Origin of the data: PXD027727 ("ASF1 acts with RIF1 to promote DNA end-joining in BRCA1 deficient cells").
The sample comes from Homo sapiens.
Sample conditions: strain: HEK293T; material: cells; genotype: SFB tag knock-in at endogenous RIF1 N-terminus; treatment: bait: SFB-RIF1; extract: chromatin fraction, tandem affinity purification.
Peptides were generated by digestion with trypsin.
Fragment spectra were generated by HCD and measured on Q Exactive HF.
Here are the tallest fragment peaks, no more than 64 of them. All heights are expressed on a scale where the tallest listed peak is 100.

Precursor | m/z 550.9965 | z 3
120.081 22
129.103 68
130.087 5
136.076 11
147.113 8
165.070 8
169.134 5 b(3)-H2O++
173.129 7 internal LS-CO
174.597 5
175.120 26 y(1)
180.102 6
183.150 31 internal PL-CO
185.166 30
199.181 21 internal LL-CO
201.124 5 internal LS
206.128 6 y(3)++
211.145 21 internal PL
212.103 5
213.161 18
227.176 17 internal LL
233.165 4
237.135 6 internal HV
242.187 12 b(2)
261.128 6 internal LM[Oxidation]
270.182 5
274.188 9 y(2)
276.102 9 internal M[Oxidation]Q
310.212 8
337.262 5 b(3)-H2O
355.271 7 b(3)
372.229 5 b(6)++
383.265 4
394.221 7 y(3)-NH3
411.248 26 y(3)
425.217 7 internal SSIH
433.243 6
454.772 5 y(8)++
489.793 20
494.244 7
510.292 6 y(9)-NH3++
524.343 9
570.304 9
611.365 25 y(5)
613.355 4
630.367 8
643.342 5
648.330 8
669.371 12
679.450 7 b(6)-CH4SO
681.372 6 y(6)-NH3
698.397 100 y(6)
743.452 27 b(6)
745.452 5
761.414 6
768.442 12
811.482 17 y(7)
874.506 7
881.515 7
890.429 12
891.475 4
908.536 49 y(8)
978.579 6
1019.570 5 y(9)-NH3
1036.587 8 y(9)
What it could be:
1. LKLLM[Oxidation]QPLSSIHVR (near certain)
PTMs: oxidation on M5
Elemental formula: C74H131N21O19S
Intensity explained: 58%
Bond coverage: 10 of 13
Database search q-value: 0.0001
Precursor neutral mass: 1649.968 Da